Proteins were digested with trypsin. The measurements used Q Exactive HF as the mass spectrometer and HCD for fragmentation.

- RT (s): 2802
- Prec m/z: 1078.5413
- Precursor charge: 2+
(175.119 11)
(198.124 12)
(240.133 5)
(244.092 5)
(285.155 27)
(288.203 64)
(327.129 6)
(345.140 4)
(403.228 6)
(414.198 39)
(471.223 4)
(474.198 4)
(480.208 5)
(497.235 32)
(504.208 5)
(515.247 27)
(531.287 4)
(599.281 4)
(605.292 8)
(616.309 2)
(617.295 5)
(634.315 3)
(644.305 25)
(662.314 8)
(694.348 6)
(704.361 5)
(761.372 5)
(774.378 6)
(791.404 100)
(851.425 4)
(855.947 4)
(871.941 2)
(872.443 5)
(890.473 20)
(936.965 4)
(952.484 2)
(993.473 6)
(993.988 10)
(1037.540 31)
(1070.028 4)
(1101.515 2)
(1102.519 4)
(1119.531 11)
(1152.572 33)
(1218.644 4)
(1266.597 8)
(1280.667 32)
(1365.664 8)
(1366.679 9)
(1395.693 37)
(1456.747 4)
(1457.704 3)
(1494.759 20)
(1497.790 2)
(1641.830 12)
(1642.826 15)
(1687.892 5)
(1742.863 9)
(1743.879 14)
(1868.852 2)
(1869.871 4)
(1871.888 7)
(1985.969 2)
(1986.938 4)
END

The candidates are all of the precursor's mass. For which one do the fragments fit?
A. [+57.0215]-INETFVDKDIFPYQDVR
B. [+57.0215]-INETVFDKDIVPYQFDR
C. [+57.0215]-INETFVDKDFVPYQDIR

C, peptide [+57.0215]-INETFVDKDFVPYQDIR. The b and y ion matches total 18 for A, 16 for B and 26 for C.

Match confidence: probable
Fragment ions: y1 = 175.119, int NE = 244.092, b2 = 285.155, y2 = 288.203, int NET-H2O = 327.129, int NET = 345.140, y3 = 403.228, b3 = 414.198, b4-H2O = 497.235, int PYQD = 504.208, b4 = 515.247, y4 = 531.287, int PYQDI = 617.295, a5 = 634.315, b5-H2O = 644.305, b5 = 662.314, y5 = 694.348, b6 = 761.372, y6-NH3 = 774.378, y6 = 791.404, y14^2+ = 871.941, y7 = 890.473, y16^2+ = 993.473, y8 = 1037.540, precursor-NH3^2+ = 1070.028, b9-H2O = 1101.515, b9-NH3 = 1102.519, b9 = 1119.531, y9 = 1152.572, b10 = 1266.597, y10 = 1280.667, b11 = 1365.664, b11 M+1 = 1366.679, y11 = 1395.693, y12 = 1494.759, y13 = 1641.830, y13 M+1 = 1642.826, y14 = 1742.863, y14 M+1 = 1743.879, b15 = 1868.852, y16 = 1985.969